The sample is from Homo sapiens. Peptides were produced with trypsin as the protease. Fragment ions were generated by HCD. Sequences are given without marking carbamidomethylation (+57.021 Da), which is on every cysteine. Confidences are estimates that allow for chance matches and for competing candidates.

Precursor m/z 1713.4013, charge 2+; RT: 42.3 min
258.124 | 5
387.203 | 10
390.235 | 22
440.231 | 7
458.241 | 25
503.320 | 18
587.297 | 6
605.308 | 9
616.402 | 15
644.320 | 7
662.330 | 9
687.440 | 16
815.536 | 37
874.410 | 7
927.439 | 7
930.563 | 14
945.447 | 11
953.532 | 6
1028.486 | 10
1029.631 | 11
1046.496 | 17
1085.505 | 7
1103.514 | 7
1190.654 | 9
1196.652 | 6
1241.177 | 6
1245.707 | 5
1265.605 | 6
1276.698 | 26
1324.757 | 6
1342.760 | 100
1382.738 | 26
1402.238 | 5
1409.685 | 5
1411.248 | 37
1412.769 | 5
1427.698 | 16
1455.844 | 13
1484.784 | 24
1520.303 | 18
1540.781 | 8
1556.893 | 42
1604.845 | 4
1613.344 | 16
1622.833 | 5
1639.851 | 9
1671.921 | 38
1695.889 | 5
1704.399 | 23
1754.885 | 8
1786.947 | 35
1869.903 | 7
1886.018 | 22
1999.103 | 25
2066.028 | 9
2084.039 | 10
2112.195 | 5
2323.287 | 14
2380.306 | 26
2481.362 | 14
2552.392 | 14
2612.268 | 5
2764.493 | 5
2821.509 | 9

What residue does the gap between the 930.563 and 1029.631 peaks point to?
The spacing comes out at 99.068. That corresponds to valine (V), residue mass 99.068.

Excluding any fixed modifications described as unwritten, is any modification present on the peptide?
No reportable modification.

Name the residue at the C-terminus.
K (lysine).

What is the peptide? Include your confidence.
SIWAFGPDATGPNILVDDTLPSEVDKALLGSVK
Chance of being right: 0.99

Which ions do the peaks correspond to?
[(258.124, "internal WA"), (387.203, "b3"), (390.235, "y4"), (440.231, "b4-H2O"), (458.241, "b4"), (503.320, "y5"), (587.297, "b5-H2O"), (605.308, "b5"), (616.402, "y6"), (644.320, "b6-H2O"), (662.330, "b6"), (687.440, "y7"), (815.536, "y8"), (874.410, "b8"), (927.439, "b9-H2O"), (930.563, "y9"), (945.447, "b9"), (1028.486, "b10-H2O"), (1029.631, "y10"), (1046.496, "b10"), (1085.505, "b11-H2O"), (1103.514, "b11"), (1190.654, "y23++"), (1241.177, "y24++"), (1245.707, "y12"), (1276.698, "y25++"), (1324.757, "y13-H2O"), (1342.760, "y13"), (1382.738, "y27++"), (1402.238, "y28-H2O++"), (1409.685, "b14-H2O"), (1411.248, "y28++"), (1427.698, "b14"), (1455.844, "y14"), (1484.784, "y29++"), (1520.303, "y30++"), (1540.781, "b15"), (1556.893, "y15"), (1613.344, "y31++"), (1622.833, "b16-NH3"), (1639.851, "b16"), (1671.921, "y16"), (1704.399, "p-H2O++"), (1754.885, "b17"), (1786.947, "y17"), (1869.903, "b18"), (1886.018, "y18"), (1999.103, "y19"), (2066.028, "b20-H2O"), (2084.039, "b20"), (2112.195, "y20"), (2323.287, "y22"), (2380.306, "y23"), (2481.362, "y24"), (2552.392, "y25"), (2821.509, "y28")]